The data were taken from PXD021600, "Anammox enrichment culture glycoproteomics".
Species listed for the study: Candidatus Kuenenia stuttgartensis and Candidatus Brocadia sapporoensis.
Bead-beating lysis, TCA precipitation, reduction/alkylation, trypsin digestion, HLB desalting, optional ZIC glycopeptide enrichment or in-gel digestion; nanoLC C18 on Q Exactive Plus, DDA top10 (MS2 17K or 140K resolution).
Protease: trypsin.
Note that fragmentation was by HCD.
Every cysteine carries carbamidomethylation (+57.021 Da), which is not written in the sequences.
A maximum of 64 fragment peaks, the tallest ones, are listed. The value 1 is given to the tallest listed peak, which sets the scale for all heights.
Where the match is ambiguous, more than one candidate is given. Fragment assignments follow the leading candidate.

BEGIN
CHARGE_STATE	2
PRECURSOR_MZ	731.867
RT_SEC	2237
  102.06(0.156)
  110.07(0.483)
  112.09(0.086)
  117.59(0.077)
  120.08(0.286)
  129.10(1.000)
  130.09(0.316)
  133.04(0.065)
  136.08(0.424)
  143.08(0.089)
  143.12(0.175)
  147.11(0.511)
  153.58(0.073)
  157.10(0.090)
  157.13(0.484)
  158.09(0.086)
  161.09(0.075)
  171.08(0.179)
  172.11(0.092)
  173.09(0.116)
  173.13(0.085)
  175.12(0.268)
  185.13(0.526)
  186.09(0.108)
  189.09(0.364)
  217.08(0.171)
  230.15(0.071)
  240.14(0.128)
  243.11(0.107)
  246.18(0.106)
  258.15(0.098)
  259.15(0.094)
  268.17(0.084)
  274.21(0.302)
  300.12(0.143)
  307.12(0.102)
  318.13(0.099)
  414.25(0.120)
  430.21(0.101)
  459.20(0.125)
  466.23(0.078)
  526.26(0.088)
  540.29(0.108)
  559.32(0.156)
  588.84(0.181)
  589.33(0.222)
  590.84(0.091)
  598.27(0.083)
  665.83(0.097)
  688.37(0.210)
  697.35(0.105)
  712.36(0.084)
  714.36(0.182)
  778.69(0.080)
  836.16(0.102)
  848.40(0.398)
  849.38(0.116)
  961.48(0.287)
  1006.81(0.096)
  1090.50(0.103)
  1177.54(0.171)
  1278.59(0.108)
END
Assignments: imm(E) 102.06 | y1-H2O 129.10 | y1-NH3 130.09 | imm(C(cam)) 133.04 | y1 147.11 | a2 157.13 | b2 185.13 | y2 246.18 | b3-H2O 268.17 | int(TSE-H2O) 300.12 | int(TSE) 318.13 | y5 559.32 | y6 688.37 | y7 848.40 | y8 961.48 | y11 1278.59
Ranked matches:
#1 IATSELCENQAVK: 99%
PTMs: only the fixed ones
Monoisotopic mass: 1461.7133 Da
Matched intensity: 41%
Bond coverage: 7 of 12
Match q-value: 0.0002
From protein: Similar to GMP synthase [glutamine-hydrolyzing] (guaA, Q1PUU6)
Order not shown by the fragments: I1-A2, T3-E5, N9-A11